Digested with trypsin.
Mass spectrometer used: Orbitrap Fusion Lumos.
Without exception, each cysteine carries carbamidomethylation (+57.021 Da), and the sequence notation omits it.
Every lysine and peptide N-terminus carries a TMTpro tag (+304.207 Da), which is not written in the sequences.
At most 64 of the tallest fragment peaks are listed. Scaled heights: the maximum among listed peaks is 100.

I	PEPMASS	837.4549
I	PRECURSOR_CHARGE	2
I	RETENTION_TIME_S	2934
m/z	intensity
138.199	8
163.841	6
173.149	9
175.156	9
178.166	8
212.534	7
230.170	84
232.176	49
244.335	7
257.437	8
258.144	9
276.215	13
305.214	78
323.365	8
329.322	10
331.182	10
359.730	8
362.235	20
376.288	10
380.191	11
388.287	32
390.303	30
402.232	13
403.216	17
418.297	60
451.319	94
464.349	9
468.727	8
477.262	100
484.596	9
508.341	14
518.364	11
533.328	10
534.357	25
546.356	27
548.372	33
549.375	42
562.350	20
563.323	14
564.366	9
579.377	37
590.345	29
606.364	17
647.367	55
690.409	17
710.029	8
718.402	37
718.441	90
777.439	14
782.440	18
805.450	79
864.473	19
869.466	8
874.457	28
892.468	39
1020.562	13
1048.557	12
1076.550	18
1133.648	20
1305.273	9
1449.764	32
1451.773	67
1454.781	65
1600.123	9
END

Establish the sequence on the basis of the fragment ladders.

Precursor record: m/z 837.4549 | charge 2+ | neutral mass 1672.895 Da.

Series: y; read from: C-terminus; start: water plus a proton (19.018):
y1 451.319: +432.301 = K(+304.21)
y 782.440: +331.121 = an unread stretch
y 869.466: +87.026 = S
Delta (MH+ - last y): 804.44 = an unread stretch

With a proton (1.007) as the starting point, the b ladder from the N-terminus reads:
b1 362.235: +361.228 = G with the terminal +304.21
b2 477.262: +115.027 = D
b3 590.345: +113.083 = L/I
b4 647.367: +57.022 = G
b5 718.402: +71.035 = A
b7 892.468: +174.066 = a mass that would fit S + S
b9 1076.550: +184.082 = a gap consistent with P + S
Spacing between the final b ion and MH+ minus water: 579.34 = a gap consistent with K(+304.21) + M(+15.99)

Across the two ladders, b 718.402 to the complement of y 869.466: 87.04 = S
Across the two ladders, b 1076.550 to the complement of y 451.319: 147.04 = M(+15.99)

That gives GDLGASS[184.082]M(ox)K; these steps do not settle the rest. Leu and Ile weigh the same, so both are written L.

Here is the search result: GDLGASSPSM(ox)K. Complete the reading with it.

Gap 184.082 -> PS (184.085)
The whole peptide comes to 1672.895 Da, against 1672.895 measured.

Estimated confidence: almost certain, 99%
Ion assignments:
305.214  cleaved tag
362.235  b1
451.319  y1
477.262  b2
534.357  y2-64
562.350  a3
590.345  b3
647.367  b4
690.409  a5
718.402  b5
718.441  y4-64
782.440  y4
805.450  precursor-64^2+
864.473  a7
869.466  y5
874.457  b7-18
892.468  b7
1020.562  y8-64
1048.557  a9
1076.550  b9
1133.648  y9-64